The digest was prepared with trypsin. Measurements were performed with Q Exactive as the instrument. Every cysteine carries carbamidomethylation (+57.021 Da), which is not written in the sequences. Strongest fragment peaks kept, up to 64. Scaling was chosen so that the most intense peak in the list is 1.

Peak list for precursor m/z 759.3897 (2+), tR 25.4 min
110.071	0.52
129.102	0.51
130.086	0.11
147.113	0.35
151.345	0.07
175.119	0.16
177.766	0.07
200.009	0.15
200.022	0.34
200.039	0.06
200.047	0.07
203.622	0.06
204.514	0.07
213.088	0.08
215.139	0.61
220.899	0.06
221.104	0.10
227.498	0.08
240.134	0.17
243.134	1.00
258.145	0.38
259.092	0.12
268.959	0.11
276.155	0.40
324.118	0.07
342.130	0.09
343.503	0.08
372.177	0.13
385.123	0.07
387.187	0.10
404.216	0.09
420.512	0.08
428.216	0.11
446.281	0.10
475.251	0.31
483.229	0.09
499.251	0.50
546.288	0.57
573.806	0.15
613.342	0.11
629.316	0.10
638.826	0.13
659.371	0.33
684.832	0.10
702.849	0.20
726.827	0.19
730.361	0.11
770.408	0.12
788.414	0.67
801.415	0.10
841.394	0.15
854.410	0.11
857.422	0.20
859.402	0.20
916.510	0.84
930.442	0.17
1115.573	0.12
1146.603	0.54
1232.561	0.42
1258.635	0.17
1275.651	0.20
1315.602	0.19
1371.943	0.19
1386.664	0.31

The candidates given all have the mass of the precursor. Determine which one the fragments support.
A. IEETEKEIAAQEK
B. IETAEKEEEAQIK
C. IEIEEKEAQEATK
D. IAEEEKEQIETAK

Select A (IEETEKEIAAQEK).

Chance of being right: 99%
Peaks accounted for:
* 129.102 = y1-H2O
* 130.086 = y1-NH3
* 147.113 = y1
* 215.139 = a2
* 243.134 = b2
* 258.145 = y2-H2O
* 259.092 = EE internal
* 276.155 = y2
* 372.177 = b3
* 387.187 = y3-NH3
* 404.216 = y3
* 475.251 = y4
* 546.288 = y5
* 573.806 = y10(2+)
* 629.316 = y11-H2O(2+)
* 659.371 = y6
* 702.849 = y12(2+)
* 730.361 = b6
* 770.408 = y7-H2O
* 788.414 = y7
* 841.394 = b7-H2O
* 859.402 = b7
* 916.510 = y8
* 1146.603 = y10
* 1275.651 = y11
* 1386.664 = y12-H2O